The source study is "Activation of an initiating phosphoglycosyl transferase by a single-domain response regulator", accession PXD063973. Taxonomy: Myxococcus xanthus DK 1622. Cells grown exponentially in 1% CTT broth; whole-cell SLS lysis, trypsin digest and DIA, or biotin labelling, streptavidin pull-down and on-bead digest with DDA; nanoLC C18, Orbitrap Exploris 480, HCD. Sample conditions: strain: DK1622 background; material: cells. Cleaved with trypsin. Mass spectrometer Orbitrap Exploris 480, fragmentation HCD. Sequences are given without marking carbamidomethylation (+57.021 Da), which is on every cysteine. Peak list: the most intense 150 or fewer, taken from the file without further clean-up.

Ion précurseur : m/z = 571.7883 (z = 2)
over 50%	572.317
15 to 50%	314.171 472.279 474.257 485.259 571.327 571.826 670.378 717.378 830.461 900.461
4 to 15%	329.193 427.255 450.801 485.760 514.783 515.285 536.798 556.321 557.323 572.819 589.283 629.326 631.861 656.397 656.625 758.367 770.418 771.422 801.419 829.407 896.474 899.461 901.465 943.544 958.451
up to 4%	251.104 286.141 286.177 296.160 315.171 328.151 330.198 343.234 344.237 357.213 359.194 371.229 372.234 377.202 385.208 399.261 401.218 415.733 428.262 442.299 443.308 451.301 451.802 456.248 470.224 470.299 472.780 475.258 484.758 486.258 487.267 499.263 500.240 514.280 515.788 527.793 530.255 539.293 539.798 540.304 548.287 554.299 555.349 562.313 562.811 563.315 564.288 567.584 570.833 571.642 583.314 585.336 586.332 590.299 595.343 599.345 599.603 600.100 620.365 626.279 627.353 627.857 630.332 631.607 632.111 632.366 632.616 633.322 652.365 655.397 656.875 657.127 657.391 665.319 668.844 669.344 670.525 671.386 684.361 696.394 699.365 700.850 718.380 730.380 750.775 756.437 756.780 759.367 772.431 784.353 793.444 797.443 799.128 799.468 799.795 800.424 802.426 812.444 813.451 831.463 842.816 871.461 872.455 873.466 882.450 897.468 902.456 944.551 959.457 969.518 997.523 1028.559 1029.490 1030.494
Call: LAEAEVEPER (90%)
Theoretical neutral mass: 1141.5615 Da
Precursor error: +0.5 ppm
Cleavages seen: 7 of 9
From protein: Phosphoenolpyruvate-protein phosphotransferase (ptsI, Q1CY71)
Residues: 40-49
Taxon: Myxococcus xanthus
Annotated peaks: 286.177 a3; 296.160 b3-H2O; 314.171 b3; 357.213 a4; 385.208 b4; 401.218 y3; 530.255 y4; 629.326 y5; 630.332 y5 isotope; 758.367 y6; 759.367 y6 isotope; 829.407 y7; 958.451 y8; 959.457 y8 isotope; 1029.490 y9; 1030.494 y9 isotope
Probably mixed in: AELLKDPETK (2+, m/z 572.32): 377.202 y3; 427.255 b4; 474.257 y4; 555.349 b5; 589.283 y5; 670.378 b6; 717.378 y6; 830.461 y7; 896.474 b8; 943.544 y8; 997.523 b9